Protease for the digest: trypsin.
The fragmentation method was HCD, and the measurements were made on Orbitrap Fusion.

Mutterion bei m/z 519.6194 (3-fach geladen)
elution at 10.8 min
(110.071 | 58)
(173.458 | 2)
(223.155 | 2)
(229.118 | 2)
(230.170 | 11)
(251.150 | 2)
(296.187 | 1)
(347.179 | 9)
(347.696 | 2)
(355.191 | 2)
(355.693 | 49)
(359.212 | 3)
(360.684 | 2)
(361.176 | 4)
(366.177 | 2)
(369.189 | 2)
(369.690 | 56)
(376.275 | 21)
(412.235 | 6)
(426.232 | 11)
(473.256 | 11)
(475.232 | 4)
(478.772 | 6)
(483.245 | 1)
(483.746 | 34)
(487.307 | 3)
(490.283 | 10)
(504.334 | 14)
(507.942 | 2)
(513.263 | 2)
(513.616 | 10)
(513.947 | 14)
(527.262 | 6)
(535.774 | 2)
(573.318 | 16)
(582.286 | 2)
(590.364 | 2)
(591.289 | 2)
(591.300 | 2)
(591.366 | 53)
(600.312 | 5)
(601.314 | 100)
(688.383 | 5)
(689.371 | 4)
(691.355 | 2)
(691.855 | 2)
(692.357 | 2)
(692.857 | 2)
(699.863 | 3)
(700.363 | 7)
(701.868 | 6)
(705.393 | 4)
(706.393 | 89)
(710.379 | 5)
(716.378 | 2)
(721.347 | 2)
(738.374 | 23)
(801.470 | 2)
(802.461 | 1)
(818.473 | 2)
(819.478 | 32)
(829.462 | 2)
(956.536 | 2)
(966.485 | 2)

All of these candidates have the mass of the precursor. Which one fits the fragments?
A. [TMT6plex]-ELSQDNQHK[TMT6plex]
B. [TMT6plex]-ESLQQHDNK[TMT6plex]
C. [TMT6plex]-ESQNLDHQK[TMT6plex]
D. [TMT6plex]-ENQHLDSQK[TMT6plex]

Selected: D, [TMT6plex]-ENQHLDSQK[TMT6plex]. Match counts for b and y ions: 3 for A, 3 for B, 5 for C and 18 for D.

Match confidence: 0.99
Assigned peaks:
b3: 601.31
y4: 706.39
immonium H: 110.07
b4^2+: 369.69
y3: 591.37
b6^2+: 483.75
y5: 819.48
b4: 738.37
y1: 376.28
a3: 573.32
parent-NH3^3+: 513.95
y2: 504.33
b5^2+: 426.23
intact tag: 230.17
b2: 473.26
parent-H2O^3+: 513.62
y6^2+: 478.77
b7^2+: 527.26
a4: 710.38
y4-H2O: 688.38
b6-NH3^2+: 475.23
b4-NH3^2+: 361.18
y4-NH3: 689.37
y2-NH3: 487.31
b1: 359.21
y5-H2O: 801.47
internal HL: 251.15
b8-H2O^2+: 582.29
internal LD: 229.12
y6: 956.54
b6: 966.49
internal HL-CO: 223.16
internal HLD: 366.18
b4-H2O^2+: 360.68
b4-NH3: 721.35
b8^2+: 591.29
y3^2+: 296.19